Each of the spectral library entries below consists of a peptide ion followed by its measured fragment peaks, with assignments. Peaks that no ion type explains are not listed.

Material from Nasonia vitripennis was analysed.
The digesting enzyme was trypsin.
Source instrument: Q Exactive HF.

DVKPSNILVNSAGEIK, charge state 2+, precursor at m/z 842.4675
129.102 / 100.0 "y1-H2O"
130.087 / 3.1 "y1-NH3"
147.112 / 6.8 "y1"
187.107 / 7.1 "a2"
240.097 / 2.8 "internal AGE-H2O"
258.108 / 7.7 "internal AGE"
260.196 / 6.7 "y2"
299.135 / 2.9 "internal PSN"
325.187 / 2.6 "b3-H2O"
412.217 / 4.6 "internal PSNI"
446.261 / 3.8 "y4"
525.304 / 2.8 "internal PSNIL"
604.330 / 3.5 "y6"
671.378 / 6.6 "y13^2+"
718.372 / 10.4 "y7"
726.909 / 2.6 "y14-NH3^2+"
735.418 / 19.6 "y14^2+"
754.402 / 3.3 "b7"
784.956 / 5.0 "y15^2+"
817.440 / 8.6 "y8"
930.525 / 13.4 "y9"
1043.613 / 3.6 "y10"
1157.656 / 3.0 "y11"
1244.682 / 4.3 "y12"
1341.735 / 56.7 "y13"
1424.730 / 3.3 "b14"
P(correct): 99%

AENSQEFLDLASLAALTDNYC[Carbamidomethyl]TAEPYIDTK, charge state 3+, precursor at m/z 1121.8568
233.128 / 3.7 "internal PY-CO"
248.160 / 18.0 "y2"
261.123 / 6.2 "internal PY"
272.162 / 4.2 "internal LAS"
363.187 / 29.2 "y3"
476.273 / 13.1 "y4"
489.234 / 10.3 "internal PYID"
530.221 / 5.2 "b5"
590.280 / 3.9 "internal PYIDT"
639.335 / 4.3 "y5"
642.236 / 3.6 "b6-NH3"
659.262 / 8.6 "b6"
736.387 / 100.0 "y6"
847.423 / 9.9 "y7-H2O"
865.430 / 19.1 "y7"
901.401 / 4.0 "b8-H2O"
902.382 / 6.1 "b8-NH3"
919.420 / 8.8 "b8"
936.467 / 14.5 "y8"
1020.490 / 4.0 "y9-NH3"
1034.437 / 10.9 "b9"
1037.515 / 19.2 "y9"
1147.523 / 8.8 "b10"
1197.545 / 27.6 "y10"
1218.564 / 9.7 "b11"
1287.589 / 12.1 "b12-H2O"
1305.594 / 6.5 "b12"
1360.610 / 11.6 "y11"
1400.667 / 4.3 "b13-H2O"
1474.651 / 10.5 "y12"
1489.702 / 3.8 "b14"
1490.710 / 3.9 "b14 isotope"
1589.682 / 14.1 "y13"
1690.721 / 18.2 "y14"
1874.865 / 4.5 "y16"
P(correct): 99%

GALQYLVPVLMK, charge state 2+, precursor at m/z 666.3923
101.071 / 16.3 "a2"
129.065 / 6.4 "b2"
129.102 / 14.6 "y1-H2O"
130.087 / 5.5 "y1-NH3"
136.076 / 12.4 "Y immonium"
147.113 / 13.5 "y1"
169.133 / 6.8 "internal VP-CO"
185.128 / 4.7 "internal AL"
185.165 / 11.2 "internal LV-CO"
197.128 / 19.6 "internal VP"
213.159 / 7.0 "internal LV"
242.150 / 59.7 "b3"
264.134 / 4.3 "internal QY-CO"
277.153 / 5.7 "internal YL"
278.153 / 12.5 "y2"
292.129 / 10.0 "internal QY"
310.212 / 21.7 "internal LVP"
370.210 / 6.0 "b4"
391.237 / 18.0 "y3"
405.212 / 11.5 "internal LQY"
409.280 / 4.7 "internal LVPV"
441.251 / 8.3 "internal PVLM"
490.306 / 4.7 "y4"
516.244 / 4.8 "b5-NH3"
533.270 / 5.0 "b5"
587.358 / 100.0 "y5"
686.426 / 31.3 "y6"
799.510 / 35.0 "y7"
962.573 / 48.0 "y8"
1073.610 / 11.7 "y9-NH3"
1090.624 / 8.7 "y9"
P(correct): 99%

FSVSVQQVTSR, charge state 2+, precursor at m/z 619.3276
101.071 / 18.2 "Q immonium"
120.081 / 75.3 "F immonium"
175.119 / 53.5 "y1"
207.112 / 27.6 "a2"
217.099 / 18.5 "b2-H2O"
235.107 / 35.0 "b2"
262.151 / 18.4 "y2"
316.166 / 20.0 "b3-H2O"
363.200 / 17.5 "y3"
403.197 / 20.1 "b4-H2O"
421.209 / 10.1 "b4"
590.324 / 31.5 "y5"
718.385 / 65.5 "y6"
817.455 / 29.0 "y7"
904.484 / 100.0 "y8"
1003.555 / 23.2 "y9"
1090.589 / 11.7 "y10"
P(correct): 99%

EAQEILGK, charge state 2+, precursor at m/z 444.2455
84.045 / 19.1 "E-H2O immonium"
84.081 / 26.3 "K-NH3 immonium"
86.097 / 100.0 "L/I immonium"
101.071 / 34.2 "Q immonium"
102.055 / 23.8 "a1"
129.102 / 52.3 "y1-H2O"
130.086 / 12.5 "y1-NH3"
143.118 / 3.1 "internal LG-CO"
147.112 / 33.1 "y1"
171.112 / 3.9 "internal LG"
173.092 / 20.0 "a2"
183.076 / 29.8 "b2-H2O"
186.123 / 7.5 "y2-H2O"
187.107 / 23.0 "y2-NH3"
200.103 / 11.0 "internal AQ"
201.086 / 10.4 "b2"
204.134 / 63.9 "y2"
215.138 / 6.0 "internal EI-CO"
243.134 / 6.1 "internal EI"
258.108 / 8.1 "internal QE"
311.135 / 26.6 "b3-H2O"
317.218 / 44.1 "y3"
335.198 / 11.0 "y6-H2O^2+"
430.299 / 14.6 "y4"
435.731 / 3.5 "parent-NH3^2+"
440.177 / 20.0 "b4-H2O"
541.334 / 5.3 "y5-H2O"
559.345 / 28.5 "y5"
670.379 / 12.3 "y6-NH3"
687.398 / 3.1 "y6"
P(correct): 99%

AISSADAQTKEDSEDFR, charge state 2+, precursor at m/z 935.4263
157.134 / 21.9 "a2"
175.119 / 16.4 "y1"
185.129 / 16.4 "b2"
322.187 / 100.0 "y2"
361.135 / 6.4 "internal SSAD"
430.233 / 15.9 "b5"
545.255 / 5.5 "b6"
653.292 / 22.7 "y5"
663.310 / 6.6 "y11^2+"
799.850 / 12.2 "y14^2+"
834.365 / 6.1 "y15-H2O^2+"
843.362 / 36.9 "y15^2+"
897.359 / 25.4 "y7"
926.415 / 24.5 "parent-H2O^2+"
1025.452 / 25.8 "y8"
1126.492 / 34.3 "y9"
1217.564 / 6.5 "b12"
1254.556 / 21.7 "y10"
1325.601 / 19.3 "y11"
1440.626 / 19.6 "y12"
1548.656 / 29.5 "b15"
1685.739 / 6.6 "y15"
P(correct): 99%